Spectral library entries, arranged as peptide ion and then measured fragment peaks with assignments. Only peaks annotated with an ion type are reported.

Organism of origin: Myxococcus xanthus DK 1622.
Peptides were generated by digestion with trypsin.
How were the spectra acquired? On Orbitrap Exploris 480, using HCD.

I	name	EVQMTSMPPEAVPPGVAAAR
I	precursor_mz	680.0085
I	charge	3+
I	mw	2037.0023
298.141   4 [internal-PEA]
321.190   18 [y(7)++]
324.156   15 [internal-PPE]
339.165   9 [b(3)-H2O+]
357.173   7 [b(3)+]
369.716   87 [y(8)++]
388.230   3 [y(4)+]
395.193   20 [internal-PPEA]
488.216   3 [b(4)+]
494.263   19 [internal-PPEAV]
544.325   6 [y(6)+]
571.259   3 [b(5)-H2O+]
589.265   3 [b(5)+]
616.345   18 [y(13)++]
641.375   26 [y(7)+]
658.285   6 [b(6)-H2O+]
676.302   2 [b(6)+]
721.402   3 [y(8)-NH3+]
738.426   100 [y(8)+]
789.322   9 [b(7)-H2O+]
807.338   6 [b(7)+]
837.495   4 [y(9)+]
908.531   4 [y(10)+]
1130.495   2 [b(10)+]
1134.627   5 [y(12)+]
1201.528   3 [b(11)+]
END
Certainty: 99%

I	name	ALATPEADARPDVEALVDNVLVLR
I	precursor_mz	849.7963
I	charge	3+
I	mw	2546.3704
256.166   17 [b(3)+]
268.167   3 [internal-LAT-H2O]
286.176   3 [internal-LAT]
288.202   2 [y(2)+]
314.173   4 [internal-EAL]
339.202   4 [b(4)-H2O+]
357.215   16 [b(4)+]
387.269   3 [y(3)+]
490.249   3 [b(10)-NH3++]
500.356   4 [y(4)+]
640.303   2 [internal-PEADAR]
713.468   7 [y(6)+]
828.502   14 [y(7)+]
840.426   3 [b(9)+]
843.795   6 [precursor-H2O+++]
844.134   12 [precursor-NH3+++]
890.006   13 [y(16)++]
927.563   9 [y(8)+]
974.521   3 [y(18)-NH3++]
983.037   5 [y(18)++]
983.538   7 [y(18)++ isotope]
1047.558   6 [y(19)++]
1087.565   5 [y(20)-NH3++]
1096.097   100 [y(20)++]
1111.681   3 [y(10)+]
1146.615   11 [y(21)++]
1147.113   17 [y(21)++ isotope]
1173.119   3 [y(22)-H2O++]
1182.130   16 [y(22)++]
END
Certainty: 99%

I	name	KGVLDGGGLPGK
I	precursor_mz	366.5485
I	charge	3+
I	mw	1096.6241
257.159   5 [b(5)++]
257.196   1 [a(3)+]
264.664   2 [y(6)++]
267.182   2 [b(3)-H2O+]
268.167   2 [b(3)-NH3+]
270.181   1 [internal-GVL]
283.178   4 [y(3)-H2O+]
285.156   2 [internal-GGGL]
285.192   10 [b(3)+]
285.667   1 [b(6)++]
293.170   1 [y(7)++]
301.187   100 [y(3)+]
370.282   3 [a(4)+]
380.267   1 [b(4)-H2O+]
385.207   1 [internal-GVLD]
398.277   16 [b(4)+]
414.271   4 [y(4)+]
471.294   10 [y(5)+]
495.295   2 [b(5)-H2O+]
513.305   10 [b(5)+]
528.318   6 [y(6)+]
570.325   7 [b(6)+]
585.336   6 [y(7)+]
609.333   4 [b(7)-H2O+]
627.346   4 [b(7)+]
656.377   2 [a(8)+]
666.358   28 [b(8)-H2O+]
684.368   25 [b(8)+]
700.365   2 [y(8)+]
769.454   1 [a(9)+]
779.445   2 [b(9)-H2O+]
797.455   2 [b(9)+]
END
Certainty: 99%

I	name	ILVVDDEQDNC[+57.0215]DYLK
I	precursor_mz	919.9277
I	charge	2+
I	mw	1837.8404
260.197   10 [y(2)+]
312.228   4 [internal-LVV]
314.171   9 [internal-VVD]
326.244   70 [b(3)+]
330.129   3 [internal-VDD]
360.103   3 [internal-DDE]
397.318   6 [a(4)+]
423.262   9 [y(3)+]
425.313   7 [b(4)+]
427.256   3 [internal-LVVD]
429.198   4 [internal-VVDD]
459.170   4 [internal-VDDE]
488.164   2 [internal-DDEQ]
538.288   9 [y(4)+]
540.338   3 [b(5)+]
655.368   4 [b(6)+]
698.317   9 [y(5)+]
707.782   1 [y(11)++]
748.307   2 [y(12)-H2O++]
748.802   2 [y(12)-NH3++]
757.311   8 [y(12)++]
784.409   2 [b(7)+]
806.844   8 [y(13)++]
812.360   20 [y(6)+]
863.387   2 [y(14)++]
863.889   2 [y(14)++ isotope]
910.366   1 [y(7)-NH3+]
912.464   2 [b(8)+]
927.387   26 [y(7)+]
1027.498   2 [b(9)+]
1037.442   2 [y(8)-H2O+]
1038.417   10 [y(8)-NH3+]
1055.446   22 [y(8)+]
1166.481   4 [y(9)-H2O+]
1167.466   3 [y(9)-NH3+]
1184.490   19 [y(9)+]
1283.559   2 [b(11)-H2O+]
1299.516   33 [y(10)+]
1396.540   6 [y(11)-H2O+]
1397.516   8 [y(11)-NH3+]
1414.546   100 [y(11)+]
1495.599   4 [y(12)-H2O+]
1496.602   7 [y(12)-H2O+ isotope]
1513.612   82 [y(12)+]
1594.669   2 [y(13)-H2O+]
1595.670   3 [y(13)-H2O+ isotope]
1612.682   41 [y(13)+]
END
Certainty: 99%